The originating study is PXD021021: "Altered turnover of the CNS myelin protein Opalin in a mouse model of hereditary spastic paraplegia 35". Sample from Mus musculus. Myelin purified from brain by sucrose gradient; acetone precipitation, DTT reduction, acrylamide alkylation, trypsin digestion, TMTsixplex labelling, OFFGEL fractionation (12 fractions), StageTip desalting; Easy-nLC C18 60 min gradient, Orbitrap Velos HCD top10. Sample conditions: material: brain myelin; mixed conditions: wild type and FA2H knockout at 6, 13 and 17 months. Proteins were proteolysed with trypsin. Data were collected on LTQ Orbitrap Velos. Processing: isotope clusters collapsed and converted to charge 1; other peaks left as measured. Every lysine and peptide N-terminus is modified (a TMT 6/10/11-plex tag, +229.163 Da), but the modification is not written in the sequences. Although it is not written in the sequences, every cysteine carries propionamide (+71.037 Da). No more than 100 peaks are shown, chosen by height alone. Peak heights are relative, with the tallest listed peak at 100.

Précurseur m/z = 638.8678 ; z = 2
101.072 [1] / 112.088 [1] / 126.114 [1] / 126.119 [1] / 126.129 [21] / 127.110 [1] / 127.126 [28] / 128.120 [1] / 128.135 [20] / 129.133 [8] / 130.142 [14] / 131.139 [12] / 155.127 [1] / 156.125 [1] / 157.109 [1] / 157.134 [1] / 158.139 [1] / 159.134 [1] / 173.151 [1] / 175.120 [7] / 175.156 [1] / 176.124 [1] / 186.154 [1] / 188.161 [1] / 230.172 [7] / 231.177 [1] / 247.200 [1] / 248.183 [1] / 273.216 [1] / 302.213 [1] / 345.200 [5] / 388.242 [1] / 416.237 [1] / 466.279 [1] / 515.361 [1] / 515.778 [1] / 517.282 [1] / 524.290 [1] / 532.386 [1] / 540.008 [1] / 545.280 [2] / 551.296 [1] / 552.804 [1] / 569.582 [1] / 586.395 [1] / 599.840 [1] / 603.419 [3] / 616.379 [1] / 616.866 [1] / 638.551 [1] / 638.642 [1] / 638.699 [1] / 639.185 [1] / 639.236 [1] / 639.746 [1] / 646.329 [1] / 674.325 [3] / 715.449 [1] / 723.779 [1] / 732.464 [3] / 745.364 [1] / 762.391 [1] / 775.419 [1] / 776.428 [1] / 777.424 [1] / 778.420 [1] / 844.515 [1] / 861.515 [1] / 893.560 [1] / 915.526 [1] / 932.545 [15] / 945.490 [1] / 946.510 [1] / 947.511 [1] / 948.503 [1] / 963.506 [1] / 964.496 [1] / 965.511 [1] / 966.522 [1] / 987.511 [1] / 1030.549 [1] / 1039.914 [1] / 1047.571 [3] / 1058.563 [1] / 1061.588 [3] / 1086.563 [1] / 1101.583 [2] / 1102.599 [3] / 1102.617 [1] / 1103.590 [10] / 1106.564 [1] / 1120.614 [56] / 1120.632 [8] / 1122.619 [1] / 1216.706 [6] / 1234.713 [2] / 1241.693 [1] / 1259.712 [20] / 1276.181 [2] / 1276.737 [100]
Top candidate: DAEEAKR
Confidence: firm
Calculated mass: 1275.7189 Da
Precursor error: +1.7 ppm
Share of listed intensity explained: 63%
Bonds covered: 6 of 6
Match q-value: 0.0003
Order not fixed by the main ion series: none
Peak labels: 112.088: immonium R-NH3, 126.119: reporter, 126.129: reporter, 127.126: reporter, 128.135: reporter, 129.133: reporter, 130.142: reporter, 131.139: reporter, 157.109: y(1)-H2O, 175.120: y(1), 176.124: y(1)+i, 230.172: intact tag, 231.177: intact tag+i, 345.200: b(1), 388.242: a(2), 416.237: b(2), 517.282: a(3), 532.386: y(2), 545.280: b(3), 586.395: y(3)-NH3, 603.419: y(3), 646.329: a(4), 674.325: b(4), 732.464: y(4), 745.364: b(5), 915.526: y(6)-NH3, 932.545: y(6), 1102.617: b(6), 1276.737: prec